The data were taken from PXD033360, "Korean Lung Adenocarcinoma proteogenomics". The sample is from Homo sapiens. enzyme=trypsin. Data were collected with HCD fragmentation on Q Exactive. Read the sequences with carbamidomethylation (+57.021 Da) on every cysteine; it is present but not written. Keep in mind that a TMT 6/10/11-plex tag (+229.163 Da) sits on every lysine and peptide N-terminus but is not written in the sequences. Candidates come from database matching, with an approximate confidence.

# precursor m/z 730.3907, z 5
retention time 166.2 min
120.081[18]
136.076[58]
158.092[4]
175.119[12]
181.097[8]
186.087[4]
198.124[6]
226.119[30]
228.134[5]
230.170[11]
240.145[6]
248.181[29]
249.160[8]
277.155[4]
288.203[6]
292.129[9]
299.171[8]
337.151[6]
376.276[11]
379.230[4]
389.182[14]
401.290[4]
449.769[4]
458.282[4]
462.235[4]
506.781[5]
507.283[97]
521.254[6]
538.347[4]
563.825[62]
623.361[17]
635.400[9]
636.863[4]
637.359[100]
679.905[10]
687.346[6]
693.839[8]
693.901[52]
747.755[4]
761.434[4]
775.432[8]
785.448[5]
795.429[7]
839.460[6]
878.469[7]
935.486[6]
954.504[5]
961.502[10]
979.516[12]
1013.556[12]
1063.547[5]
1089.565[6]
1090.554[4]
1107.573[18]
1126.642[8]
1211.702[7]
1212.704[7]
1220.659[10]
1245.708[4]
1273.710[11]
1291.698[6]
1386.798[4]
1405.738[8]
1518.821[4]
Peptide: GRDNIIDLFLYQPQYLNAIQTM[+15.9949]CPHILR 90%
Modified residues: oxidation on M22
Precursor error: +5.9 ppm
Backbone bonds with an ion: 14 of 27
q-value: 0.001
Neutral mass: 3646.917 Da
Explained peaks: 120.081 immonium F, 136.076 immonium Y, 158.092 y1-NH3, 175.119 y1, 186.087 NA internal, 198.124 QP-CO internal, 226.119 QP internal, 228.134 NI internal, 230.170 cleaved tag, 249.160 LY-CO internal, 277.155 LY internal, 288.203 y2, 292.129 YQ internal, 299.171 LNA internal, 389.182 YQP internal, 401.290 y3, 449.769 b6++, 462.235 YLNA internal, 507.283 b7++, 538.347 y4, 563.825 b8++, 635.400 y5, 637.359 b9++, 687.346 PQYLNA internal, 693.901 b10++, 775.432 b11++, 785.448 b5, 795.429 y6, 839.460 b12++, 878.469 y7-CH4SO, 979.516 y8-CH4SO, 1013.556 b7, 1107.573 y9-CH4SO, 1126.642 b8, 1220.659 y10-CH4SO, 1245.708 a9, 1273.710 b9, 1291.698 y11-CH4SO, 1386.798 b10, 1405.738 y12-CH4SO, 1518.821 y13-CH4SO